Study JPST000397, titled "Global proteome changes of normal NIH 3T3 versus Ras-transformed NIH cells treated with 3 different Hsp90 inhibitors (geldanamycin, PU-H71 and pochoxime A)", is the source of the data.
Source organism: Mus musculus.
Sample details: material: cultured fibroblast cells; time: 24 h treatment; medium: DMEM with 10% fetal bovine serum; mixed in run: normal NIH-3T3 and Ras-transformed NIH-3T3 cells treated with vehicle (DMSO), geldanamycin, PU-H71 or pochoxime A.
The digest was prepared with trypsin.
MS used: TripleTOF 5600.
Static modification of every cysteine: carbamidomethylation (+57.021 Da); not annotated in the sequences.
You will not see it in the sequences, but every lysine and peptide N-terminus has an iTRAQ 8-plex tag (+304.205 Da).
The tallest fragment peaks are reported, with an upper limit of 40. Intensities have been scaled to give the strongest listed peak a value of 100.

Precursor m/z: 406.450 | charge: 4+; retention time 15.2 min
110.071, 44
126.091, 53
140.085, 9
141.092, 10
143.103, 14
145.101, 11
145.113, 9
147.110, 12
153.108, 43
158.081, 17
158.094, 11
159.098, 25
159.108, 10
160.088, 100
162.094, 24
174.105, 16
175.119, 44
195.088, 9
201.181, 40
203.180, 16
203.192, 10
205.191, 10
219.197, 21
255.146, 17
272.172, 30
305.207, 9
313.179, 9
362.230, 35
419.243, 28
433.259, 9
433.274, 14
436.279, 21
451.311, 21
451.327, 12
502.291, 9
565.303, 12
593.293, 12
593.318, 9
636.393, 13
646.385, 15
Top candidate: GACHGQTGMFPR [0.99]
Calculated mass: 1621.7760 Da
Share of listed intensity explained: 30%
Bonds covered: 6 of 11
Neutral mass: 1621.771 Da
Peak identities: {"175.119": "y1", "272.172": "y2", "419.243": "y3", "362.230": "b1", "433.274": "b2", "593.293": "b3", "158.094": "y1-NH3", "255.146": "y2-NH3", "565.303": "a3", "110.071": "imm(H)"}